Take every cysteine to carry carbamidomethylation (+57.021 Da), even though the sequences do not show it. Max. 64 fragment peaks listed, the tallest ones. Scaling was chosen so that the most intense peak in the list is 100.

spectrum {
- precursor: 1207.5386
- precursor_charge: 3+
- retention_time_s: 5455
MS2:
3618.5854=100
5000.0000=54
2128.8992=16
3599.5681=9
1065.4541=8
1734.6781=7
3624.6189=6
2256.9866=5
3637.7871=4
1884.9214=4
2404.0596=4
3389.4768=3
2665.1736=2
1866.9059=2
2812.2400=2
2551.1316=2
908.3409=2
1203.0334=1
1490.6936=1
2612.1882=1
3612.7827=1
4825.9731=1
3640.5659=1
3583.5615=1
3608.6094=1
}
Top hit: EVQTDSFFNFFSPPTVPEDPEAELEDSDEM[+15.9949]R
Confidence: low, 50%
Close rivals: none
Measured neutral mass: 3619.594 Da
Annotation: -

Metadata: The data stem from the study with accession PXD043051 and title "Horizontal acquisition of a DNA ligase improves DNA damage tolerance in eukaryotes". The sample under study is from Adineta vaga. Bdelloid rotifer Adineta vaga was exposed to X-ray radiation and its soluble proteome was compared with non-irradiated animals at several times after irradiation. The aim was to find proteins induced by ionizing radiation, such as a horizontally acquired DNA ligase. The sample: material: whole animal soluble protein extract. Proteins were cut into peptides with trypsin. Note that the instrument was timsTOF Pro.